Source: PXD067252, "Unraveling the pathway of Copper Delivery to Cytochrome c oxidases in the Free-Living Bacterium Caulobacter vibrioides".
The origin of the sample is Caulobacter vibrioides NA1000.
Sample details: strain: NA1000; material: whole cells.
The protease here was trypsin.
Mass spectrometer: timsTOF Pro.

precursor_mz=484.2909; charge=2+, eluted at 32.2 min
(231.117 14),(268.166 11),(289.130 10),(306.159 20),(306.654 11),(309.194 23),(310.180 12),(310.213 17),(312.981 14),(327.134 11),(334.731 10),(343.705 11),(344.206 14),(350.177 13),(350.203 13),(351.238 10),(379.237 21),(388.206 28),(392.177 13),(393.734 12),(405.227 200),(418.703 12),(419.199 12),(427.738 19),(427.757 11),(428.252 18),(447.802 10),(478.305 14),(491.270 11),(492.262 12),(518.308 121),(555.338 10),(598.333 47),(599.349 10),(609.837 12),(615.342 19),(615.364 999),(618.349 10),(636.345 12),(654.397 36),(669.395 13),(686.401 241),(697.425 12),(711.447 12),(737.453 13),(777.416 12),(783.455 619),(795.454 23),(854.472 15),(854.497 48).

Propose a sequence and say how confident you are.
IAPAPIVMR (almost certain)

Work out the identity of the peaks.
  615.364 y5
  783.455 y7
  686.401 y6
  405.227 y3
  518.308 y4
  854.497 y8
  598.333 y5-NH3
  388.206 y3-NH3
  379.237 internal PAPI
  306.159 y2
  310.213 internal PIV
  478.305 internal PAPIV
  231.117 internal VM
  343.705 y6++
  289.130 y2-NH3

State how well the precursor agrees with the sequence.
Theoretical m/z = 484.2915, thus error = -1.2 ppm.

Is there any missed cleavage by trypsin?
Zero missed sites.

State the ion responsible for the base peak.
m/z 615.364 corresponds to y5, i.e. the last 5 residues (PIVMR), charge 1+.